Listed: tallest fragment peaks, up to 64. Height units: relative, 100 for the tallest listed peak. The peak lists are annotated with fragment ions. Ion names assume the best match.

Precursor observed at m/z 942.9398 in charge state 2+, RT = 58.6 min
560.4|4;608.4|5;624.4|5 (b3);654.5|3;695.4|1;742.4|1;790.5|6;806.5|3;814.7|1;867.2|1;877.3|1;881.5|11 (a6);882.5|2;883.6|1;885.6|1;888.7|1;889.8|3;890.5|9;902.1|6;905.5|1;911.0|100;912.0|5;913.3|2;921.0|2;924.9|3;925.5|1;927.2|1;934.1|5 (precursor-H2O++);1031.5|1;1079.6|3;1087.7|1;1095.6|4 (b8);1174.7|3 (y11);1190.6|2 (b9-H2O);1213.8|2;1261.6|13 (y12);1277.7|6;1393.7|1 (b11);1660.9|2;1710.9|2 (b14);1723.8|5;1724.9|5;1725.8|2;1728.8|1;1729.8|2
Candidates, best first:
1. [TMTpro]-GM[Oxidation]DSPTADIANMGER - 75%
2. [TMTpro]-GMDSPTADIANM[Oxidation]GER - 15%
Source protein: Probable cytosol aminopeptidase (pepA, A0A5P2BC10) | Taxon: Streptomyces venezuelae

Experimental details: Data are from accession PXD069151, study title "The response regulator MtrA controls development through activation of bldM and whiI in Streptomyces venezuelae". Origin (species): Streptomyces venezuelae. Mycelium from 5-day agar colonies lysed (SDS, French press, boiling), methanol/chloroform precipitated, trypsin digested, TMT16plex (12 channels) labelled, pooled, high-pH reversed-phase fractionated, analysed on Orbitrap Eclipse with RTS. Sample conditions: strain: NRRL B-65442; material: mycelium from agar colonies; time: 5 days; mixed channels: wild type and mtrA deletion, each on MYM agar and R2YE agar; genome: NZ_CP018074.1. Proteins were digested with trypsin. Instrument and fragmentation method: Orbitrap Eclipse, CID. Expect fragment mass errors of up to 0.5 m/z.